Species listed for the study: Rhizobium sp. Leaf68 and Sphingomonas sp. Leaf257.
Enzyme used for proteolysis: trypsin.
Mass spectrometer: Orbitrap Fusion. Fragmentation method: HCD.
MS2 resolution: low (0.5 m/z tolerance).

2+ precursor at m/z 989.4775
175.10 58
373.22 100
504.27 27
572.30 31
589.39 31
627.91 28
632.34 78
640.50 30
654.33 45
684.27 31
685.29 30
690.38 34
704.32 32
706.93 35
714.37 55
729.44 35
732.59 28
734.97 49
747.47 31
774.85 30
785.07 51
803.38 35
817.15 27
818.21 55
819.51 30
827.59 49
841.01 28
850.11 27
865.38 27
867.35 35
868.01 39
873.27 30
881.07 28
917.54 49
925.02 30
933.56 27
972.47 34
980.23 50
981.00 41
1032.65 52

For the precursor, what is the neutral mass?
1976.940 Da, obtained as 2 × (m/z − 1.00728).

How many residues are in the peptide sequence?
Residue count: 18.

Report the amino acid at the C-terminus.
R (arginine).

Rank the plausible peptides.
- MIQMQSNLDVADNSGAKR (firm, 99%)

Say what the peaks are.
175.10 is y1 +R, 747.47 is y7, 917.54 is y9 +VA, 1032.65 is y10 +D, 803.38 is y15²⁺, 867.35 is y16²⁺ +Q, 373.22 is b3 +MIQ, 504.27 is b4 +M, 632.34 is y6 or b5, 980.23 is prec-H2O²⁺

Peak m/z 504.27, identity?
m/z 504.27 is labelled b4, which refers to the first 4 residues (MIQM), charge 1+.

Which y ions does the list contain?
y1, y7, y9, y10, y15 and y16.

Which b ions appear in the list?
b3 and b4.

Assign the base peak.
m/z 373.22 is due to b3, that is, the first 3 residues (MIQ), charge 1+.